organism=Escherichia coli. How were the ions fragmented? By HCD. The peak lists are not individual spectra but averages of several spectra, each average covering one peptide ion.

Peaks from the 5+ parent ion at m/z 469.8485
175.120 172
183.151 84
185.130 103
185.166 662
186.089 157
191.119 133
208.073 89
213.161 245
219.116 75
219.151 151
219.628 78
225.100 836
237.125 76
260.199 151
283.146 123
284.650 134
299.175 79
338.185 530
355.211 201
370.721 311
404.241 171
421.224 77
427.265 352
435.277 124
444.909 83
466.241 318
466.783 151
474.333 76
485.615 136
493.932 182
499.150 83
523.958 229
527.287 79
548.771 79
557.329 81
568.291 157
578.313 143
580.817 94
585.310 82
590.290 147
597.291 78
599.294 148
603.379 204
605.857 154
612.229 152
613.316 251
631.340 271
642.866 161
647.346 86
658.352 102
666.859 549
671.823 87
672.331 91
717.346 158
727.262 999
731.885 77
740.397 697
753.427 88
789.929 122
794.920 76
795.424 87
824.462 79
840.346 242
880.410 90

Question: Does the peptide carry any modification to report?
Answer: None.

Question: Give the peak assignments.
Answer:
y_2	260.20
y_4	474.33
y_5	603.38
y_6++	370.72
y_7++	427.27
y_11++	642.87
y_13+++	485.62
y_14+++	523.96
y_15+++	578.31
b_2	225.10
b_3	338.19
b_4	466.24
b_5	613.32
a_5	585.31

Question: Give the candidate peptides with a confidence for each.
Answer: SHIQFYDGIKTSDIHETIIK (secure)

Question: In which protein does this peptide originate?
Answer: Ribonucleoside-diphosphate reductase 1 subunit alpha (nrdA, P00452), residues 45 to 64.

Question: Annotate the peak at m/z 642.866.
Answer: That's y_11++ at m/z 642.866, in other words the last 11 residues (KTSDIHETIIK), charge 2+.